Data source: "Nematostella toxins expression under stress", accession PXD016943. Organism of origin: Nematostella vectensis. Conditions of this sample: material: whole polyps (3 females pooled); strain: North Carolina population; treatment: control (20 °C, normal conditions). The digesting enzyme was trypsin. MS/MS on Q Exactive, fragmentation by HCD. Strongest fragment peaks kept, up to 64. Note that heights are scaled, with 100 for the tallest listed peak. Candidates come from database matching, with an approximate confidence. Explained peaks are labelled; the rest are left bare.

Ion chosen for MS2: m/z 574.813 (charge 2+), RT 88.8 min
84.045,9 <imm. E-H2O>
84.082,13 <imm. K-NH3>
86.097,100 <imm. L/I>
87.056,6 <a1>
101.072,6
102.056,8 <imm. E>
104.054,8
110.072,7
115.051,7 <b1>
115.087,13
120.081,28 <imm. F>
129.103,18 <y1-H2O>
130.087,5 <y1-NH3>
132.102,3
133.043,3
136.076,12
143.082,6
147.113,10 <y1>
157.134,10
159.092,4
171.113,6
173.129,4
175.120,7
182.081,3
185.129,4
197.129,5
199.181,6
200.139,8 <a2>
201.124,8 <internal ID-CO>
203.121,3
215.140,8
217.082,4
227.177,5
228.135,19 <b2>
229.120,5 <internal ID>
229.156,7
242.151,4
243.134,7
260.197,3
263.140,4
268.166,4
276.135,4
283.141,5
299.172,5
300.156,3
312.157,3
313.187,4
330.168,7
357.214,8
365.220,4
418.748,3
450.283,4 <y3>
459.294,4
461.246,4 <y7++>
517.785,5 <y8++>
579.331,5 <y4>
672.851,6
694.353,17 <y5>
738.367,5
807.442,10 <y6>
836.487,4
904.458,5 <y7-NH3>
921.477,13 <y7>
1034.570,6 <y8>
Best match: (+43.01)-ALNIDEFRK (80%) / something else (20%)
Precursor neutral mass: 1147.611 Da